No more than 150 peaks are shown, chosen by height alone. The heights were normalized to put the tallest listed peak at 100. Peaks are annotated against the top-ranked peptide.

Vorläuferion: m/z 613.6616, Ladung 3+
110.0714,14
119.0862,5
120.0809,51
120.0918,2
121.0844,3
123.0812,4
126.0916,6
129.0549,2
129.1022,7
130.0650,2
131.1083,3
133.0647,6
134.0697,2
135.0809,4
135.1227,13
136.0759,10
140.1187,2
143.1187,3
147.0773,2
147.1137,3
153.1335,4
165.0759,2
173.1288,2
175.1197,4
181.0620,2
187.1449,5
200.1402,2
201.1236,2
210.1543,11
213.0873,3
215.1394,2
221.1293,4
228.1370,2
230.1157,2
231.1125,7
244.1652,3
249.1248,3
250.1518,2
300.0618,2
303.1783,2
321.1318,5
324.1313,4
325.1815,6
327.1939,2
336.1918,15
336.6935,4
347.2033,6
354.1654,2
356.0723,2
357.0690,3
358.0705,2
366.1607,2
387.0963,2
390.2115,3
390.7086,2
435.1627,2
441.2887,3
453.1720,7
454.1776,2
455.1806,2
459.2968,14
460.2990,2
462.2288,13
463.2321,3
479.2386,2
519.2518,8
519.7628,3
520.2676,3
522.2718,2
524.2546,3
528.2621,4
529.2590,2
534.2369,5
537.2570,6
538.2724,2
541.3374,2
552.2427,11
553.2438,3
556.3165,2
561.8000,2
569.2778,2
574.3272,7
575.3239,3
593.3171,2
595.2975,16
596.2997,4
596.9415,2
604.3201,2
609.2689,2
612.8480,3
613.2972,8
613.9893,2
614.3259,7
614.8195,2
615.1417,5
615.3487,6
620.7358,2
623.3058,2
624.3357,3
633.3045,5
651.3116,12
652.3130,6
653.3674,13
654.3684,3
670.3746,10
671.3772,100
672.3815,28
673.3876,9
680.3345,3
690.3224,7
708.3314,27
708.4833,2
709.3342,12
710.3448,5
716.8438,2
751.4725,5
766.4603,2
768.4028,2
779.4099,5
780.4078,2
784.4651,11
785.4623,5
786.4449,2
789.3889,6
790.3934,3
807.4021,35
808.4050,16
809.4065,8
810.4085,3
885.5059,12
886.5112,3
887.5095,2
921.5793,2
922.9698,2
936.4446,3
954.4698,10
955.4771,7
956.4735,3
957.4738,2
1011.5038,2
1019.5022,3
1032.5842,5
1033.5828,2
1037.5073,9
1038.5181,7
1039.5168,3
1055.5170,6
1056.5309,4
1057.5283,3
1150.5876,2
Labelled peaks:
153.1335: y1+ +K(+6)
210.1543: y2+ +G
325.1815: y3+ +D
459.2968: y4+ +K(+6)
574.3272: y5+ +D
671.3772: y6+ +P
336.1918: y6++
784.4651: y7+ +I
885.5059: y8+ +T
1032.5842: y9+ +F
324.1313: b3+ +EGH
453.1720: b4+ +E
552.2427: b5+ +V
651.3116: b6+ +V
708.3314: b7+ +G
807.4021: b8+ +V
954.4698: b9+ +F
1055.5170: b10+ +T
528.2621: b10++
135.1227: y1-H2O+
441.2887: y4-H2O+
556.3165: y5-H2O+
653.3674: y6-H2O+
435.1627: b4-H2O+
534.2369: b5-H2O+
633.3045: b6-H2O+
690.3224: b7-H2O+
789.3889: b8-H2O+
1037.5073: b10-H2O+
519.2518: b10-H2O++
1150.5876: b11-H2O+
680.3345: a7+
779.4099: a8+
187.1449: int. TI-CO
213.0873: int. PD
215.1394: int. TI
221.1293: int. FT-CO
231.1125: int. FT-H2O
249.1248: int. FT
250.1518: int. DK(+6)
347.2033: int. PDK(+6)
462.2288: int. PDK(+6)D
110.0714: immonium H
120.0809: immonium F
121.0844: immonium F 13C
336.6935: y6++ 13C
454.1776: b4+ 13C
460.2990: y4+ 13C
463.2321: int. PDK(+6)D 13C
553.2438: b5+ 13C
652.3130: b6+ 13C
654.3684: y6-H2O+ 13C
672.3815: y6+ 13C
673.3876: y6+ 13C2
709.3342: b7+ 13C
780.4078: a8+ 13C
785.4623: y7+ 13C
790.3934: b8-H2O+ 13C
808.4050: b8+ 13C
809.4065: b8+ 13C2
810.4085: b8+ 13C3
886.5112: y8+ 13C
887.5095: y8+ 13C2
955.4771: b9+ 13C
956.4735: b9+ 13C2
957.4738: b9+ 13C3
1033.5828: y9+ 13C
1038.5181: b10-H2O+ 13C
1039.5168: b10-H2O+ 13C2
Sequences that fit:
#1 EGHEVVGVFTIPDK(+6)DGK(+6), near certain
PTMs: a heavy SILAC label on K14 and a heavy SILAC label on K17
Molecular formula: C69[13C]12H127N21O27
Error: +0.9 ppm
Matched intensity: 71%
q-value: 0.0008
Protein: Cytosolic 10-formyltetrahydrofolate dehydrogenase (Aldh1l1, Q8R0Y6)

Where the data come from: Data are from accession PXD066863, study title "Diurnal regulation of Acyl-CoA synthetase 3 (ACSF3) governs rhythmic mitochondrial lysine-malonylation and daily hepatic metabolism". Sample species: Mus musculus. Sample conditions: material: liver; genotype: Acsf3 knockdown (sh-Acsf3); time: 21 hour; extract: anti-malonyl-lysine antibody enrichment; spike-in: heavy SILAC liver reference mix. Proteolysis: trypsin. Recorded with HCD fragmentation (instrument: Orbitrap Exploris 480).